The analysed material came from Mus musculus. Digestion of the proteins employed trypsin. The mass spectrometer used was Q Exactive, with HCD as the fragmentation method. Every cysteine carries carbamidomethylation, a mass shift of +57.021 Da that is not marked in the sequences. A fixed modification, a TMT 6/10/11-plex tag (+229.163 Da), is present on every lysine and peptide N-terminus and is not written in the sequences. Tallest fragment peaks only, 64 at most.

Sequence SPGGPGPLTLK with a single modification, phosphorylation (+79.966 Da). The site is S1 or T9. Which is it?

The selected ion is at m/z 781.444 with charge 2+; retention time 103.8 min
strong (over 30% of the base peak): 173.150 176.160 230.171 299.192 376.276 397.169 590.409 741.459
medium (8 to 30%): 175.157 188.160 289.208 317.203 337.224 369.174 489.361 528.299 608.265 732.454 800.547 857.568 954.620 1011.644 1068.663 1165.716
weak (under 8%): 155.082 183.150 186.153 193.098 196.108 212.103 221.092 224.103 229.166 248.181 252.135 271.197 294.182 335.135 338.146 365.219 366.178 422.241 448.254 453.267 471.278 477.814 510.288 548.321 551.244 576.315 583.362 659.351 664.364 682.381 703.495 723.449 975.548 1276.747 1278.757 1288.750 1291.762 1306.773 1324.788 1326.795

The modification is on S1: S[Phospho]PGGPGPLTLK. The modification must be on S1, not on T9, to fit b1+ at 397.169, y3+ at 590.409 and y10+ at 1165.716.

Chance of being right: 0.99
Peaks accounted for: 376.276 [y1+]; 489.361 [y2+]; 590.409 [y3+]; 703.495 [y4+]; 800.547 [y5+]; 857.568 [y6+]; 954.620 [y7+]; 477.814 [y7++]; 1011.644 [y8+]; 1068.663 [y9+]; 1165.716 [y10+]; 583.362 [y10++]; 397.169 [b1+]; 551.244 [b3+]; 608.265 [b4+]; 453.267 [b3-H3PO4+]; 510.288 [b4-H3PO4+]; 664.364 [b6-H3PO4+]; 975.548 [b9-H3PO4+]; 369.174 [a1+]; 732.454 [prec-H3PO4++]; 212.103 [internal PGG]; 252.135 [internal PGP]; 365.219 [internal PGPL]; 366.178 [internal PGGPG]; 230.171 [intact tag]